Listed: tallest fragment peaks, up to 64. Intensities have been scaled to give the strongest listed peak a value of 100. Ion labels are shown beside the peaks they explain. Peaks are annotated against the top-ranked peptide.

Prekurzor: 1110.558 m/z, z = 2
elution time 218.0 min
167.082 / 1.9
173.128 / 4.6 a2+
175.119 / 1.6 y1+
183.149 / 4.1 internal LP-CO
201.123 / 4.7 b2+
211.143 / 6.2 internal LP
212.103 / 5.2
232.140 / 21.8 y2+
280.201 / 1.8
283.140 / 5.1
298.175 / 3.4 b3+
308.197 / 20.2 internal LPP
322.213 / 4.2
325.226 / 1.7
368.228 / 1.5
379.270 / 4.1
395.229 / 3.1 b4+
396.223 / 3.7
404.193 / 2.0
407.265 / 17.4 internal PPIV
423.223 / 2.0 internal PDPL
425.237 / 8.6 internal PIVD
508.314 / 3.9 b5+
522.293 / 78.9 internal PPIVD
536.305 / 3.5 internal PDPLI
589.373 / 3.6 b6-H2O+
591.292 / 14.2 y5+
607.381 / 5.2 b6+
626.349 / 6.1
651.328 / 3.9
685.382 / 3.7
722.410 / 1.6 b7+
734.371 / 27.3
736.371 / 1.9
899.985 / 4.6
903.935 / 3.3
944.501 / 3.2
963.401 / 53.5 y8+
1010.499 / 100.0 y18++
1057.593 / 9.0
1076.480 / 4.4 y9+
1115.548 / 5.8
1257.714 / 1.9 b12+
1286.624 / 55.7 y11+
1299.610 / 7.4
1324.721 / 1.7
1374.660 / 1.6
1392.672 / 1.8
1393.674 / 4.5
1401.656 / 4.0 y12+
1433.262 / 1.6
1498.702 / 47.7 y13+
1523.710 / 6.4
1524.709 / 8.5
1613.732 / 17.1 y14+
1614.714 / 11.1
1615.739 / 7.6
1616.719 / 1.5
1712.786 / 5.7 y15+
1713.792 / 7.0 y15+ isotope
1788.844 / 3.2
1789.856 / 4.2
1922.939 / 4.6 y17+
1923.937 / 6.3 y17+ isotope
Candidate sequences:
* SLPPIVDPDPLIPC[+57.0215]DLMDGR	secure
PTMs: carbamidomethylation on C14; Backbone bonds with an ion: 13 of 19; Precursor neutral mass: 2219.101 Da; Order not shown by the fragments: S1-L2, P10-L11, P13-D15, L16-D18

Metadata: The sample was sourced from Homo sapiens. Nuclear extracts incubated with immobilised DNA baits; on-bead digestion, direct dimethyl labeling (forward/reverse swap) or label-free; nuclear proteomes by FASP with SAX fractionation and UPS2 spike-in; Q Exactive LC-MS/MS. Peptide fragmentation: HCD.